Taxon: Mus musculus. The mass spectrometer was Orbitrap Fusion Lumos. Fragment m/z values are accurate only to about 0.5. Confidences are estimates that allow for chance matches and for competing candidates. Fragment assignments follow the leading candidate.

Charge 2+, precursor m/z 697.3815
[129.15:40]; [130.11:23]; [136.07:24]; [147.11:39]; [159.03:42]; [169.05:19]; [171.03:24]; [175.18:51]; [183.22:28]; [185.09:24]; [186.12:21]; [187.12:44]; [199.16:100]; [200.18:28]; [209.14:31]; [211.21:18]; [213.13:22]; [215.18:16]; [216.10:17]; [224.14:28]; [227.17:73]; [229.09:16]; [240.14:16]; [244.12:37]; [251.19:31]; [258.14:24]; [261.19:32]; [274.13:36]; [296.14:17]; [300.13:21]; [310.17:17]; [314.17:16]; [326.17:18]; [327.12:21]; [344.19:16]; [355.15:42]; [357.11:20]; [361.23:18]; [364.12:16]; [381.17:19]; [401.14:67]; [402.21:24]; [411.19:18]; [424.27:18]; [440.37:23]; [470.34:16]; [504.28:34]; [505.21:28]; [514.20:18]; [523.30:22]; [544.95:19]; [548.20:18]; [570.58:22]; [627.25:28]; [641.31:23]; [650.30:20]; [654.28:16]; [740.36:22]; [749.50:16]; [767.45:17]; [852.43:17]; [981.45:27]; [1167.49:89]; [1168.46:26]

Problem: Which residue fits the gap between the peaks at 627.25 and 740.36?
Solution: Here the gap is 113.11, a match for leucine or isoleucine (L/I) with its residue mass of 113.08.

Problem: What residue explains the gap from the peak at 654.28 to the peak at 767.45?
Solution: It works out to 113.17, which fits leucine or isoleucine (L/I) (residue mass 113.08).

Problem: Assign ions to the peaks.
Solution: 175.18 y1 +R, 274.13 y2 +V, 627.25 y5 +T[Phospho]DG, 740.36 y6 +L, 1167.49 y10, 227.17 b2 +II, 654.28 b6, 767.45 b7 +L, 314.17 y3-NH3, 209.14 b2-H2O, 749.50 b7-H2O, 199.16 a2, 470.34 a5, 1168.46 y10 isotope

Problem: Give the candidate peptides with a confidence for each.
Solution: IIASLRLT[Phospho]DGVR, 85%; alternatively IIAS[Phospho]LRLTDGVR, 10%

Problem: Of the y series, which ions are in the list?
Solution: y1, y2, y5, y6 and y10.

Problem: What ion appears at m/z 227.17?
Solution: m/z 227.17 is assigned as b2, that is, the first 2 residues (II), charge 1+.

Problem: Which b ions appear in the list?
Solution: b2, b6 and b7.

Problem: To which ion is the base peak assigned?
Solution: m/z 199.16: a2, the first 2 residues (II), charge 1+, minus CO.